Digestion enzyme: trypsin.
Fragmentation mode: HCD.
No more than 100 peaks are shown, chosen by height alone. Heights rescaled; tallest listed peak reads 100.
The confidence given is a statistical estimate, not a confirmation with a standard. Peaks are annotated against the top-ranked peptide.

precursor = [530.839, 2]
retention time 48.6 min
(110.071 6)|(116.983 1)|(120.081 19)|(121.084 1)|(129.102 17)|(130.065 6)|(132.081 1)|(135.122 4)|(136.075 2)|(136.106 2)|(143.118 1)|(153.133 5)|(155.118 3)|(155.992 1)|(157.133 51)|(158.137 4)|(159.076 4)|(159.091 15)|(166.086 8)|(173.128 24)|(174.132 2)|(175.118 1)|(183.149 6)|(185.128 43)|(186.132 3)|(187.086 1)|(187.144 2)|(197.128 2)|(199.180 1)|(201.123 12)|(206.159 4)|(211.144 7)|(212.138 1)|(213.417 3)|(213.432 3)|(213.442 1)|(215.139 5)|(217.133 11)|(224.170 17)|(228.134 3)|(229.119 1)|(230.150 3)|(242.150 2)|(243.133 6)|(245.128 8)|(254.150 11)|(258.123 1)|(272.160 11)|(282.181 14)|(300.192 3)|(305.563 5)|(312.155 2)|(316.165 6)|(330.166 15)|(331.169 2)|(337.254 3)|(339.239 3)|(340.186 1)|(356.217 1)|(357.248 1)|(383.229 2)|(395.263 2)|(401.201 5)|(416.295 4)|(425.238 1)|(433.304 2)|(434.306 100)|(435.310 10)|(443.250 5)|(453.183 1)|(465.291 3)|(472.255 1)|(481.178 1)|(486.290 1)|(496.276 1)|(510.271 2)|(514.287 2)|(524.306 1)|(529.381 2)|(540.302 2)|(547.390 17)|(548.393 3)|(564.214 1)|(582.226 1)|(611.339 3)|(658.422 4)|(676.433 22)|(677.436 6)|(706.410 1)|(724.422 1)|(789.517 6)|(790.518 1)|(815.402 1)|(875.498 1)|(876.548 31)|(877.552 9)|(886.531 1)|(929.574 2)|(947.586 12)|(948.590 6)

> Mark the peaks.
153.133 -> y1 +K(+6.02), 224.170 -> y2 +A, 337.254 -> y3 +L, 434.306 -> y4 +P, 547.390 -> y5 +I, 676.433 -> y6 +E, 789.517 -> y7 +L, 395.263 -> y7 2+, 876.548 -> y8 +S, 947.586 -> y9 +A, 185.128 -> b2 +IA, 272.160 -> b3 +S, 514.287 -> b5 +LE, 724.422 -> b7 +IP, 135.122 -> y1-H2O, 136.106 -> y1-NH3, 206.159 -> y2-H2O, 416.295 -> y4-H2O, 658.422 -> y6-H2O, 929.574 -> y9-H2O, 465.291 -> y9-H2O 2+, 254.150 -> b3-H2O, 496.276 -> b5-H2O, 706.410 -> b7-H2O, 157.133 -> a2, 486.290 -> a5, 159.076 -> int. AS, 173.128 -> int. SL-CO, 183.149 -> int. IP-CO, 201.123 -> int. SL, 211.144 -> int. IP, 215.139 -> int. LE-CO, 243.133 -> int. LE, 282.181 -> int. PLA, 312.155 -> int. SLE-H2O, 330.166 -> int. SLE, 340.186 -> int. EIP, 356.217 -> int. LEI, 401.201 -> int. ASLE, 443.250 -> int. SLEI, 158.137 -> a2 13C, 174.132 -> int. SL-CO 13C, 186.132 -> b2 13C, 331.169 -> int. SLE 13C, 435.310 -> y4 13C, 548.393 -> y5 13C, 677.436 -> y6 13C, 790.518 -> y7 13C, 877.552 -> y8 13C, 948.590 -> y9 13C

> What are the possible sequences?
IASLEIPLAK(+6.02)
Confidence: very strong

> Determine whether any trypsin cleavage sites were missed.
No, none.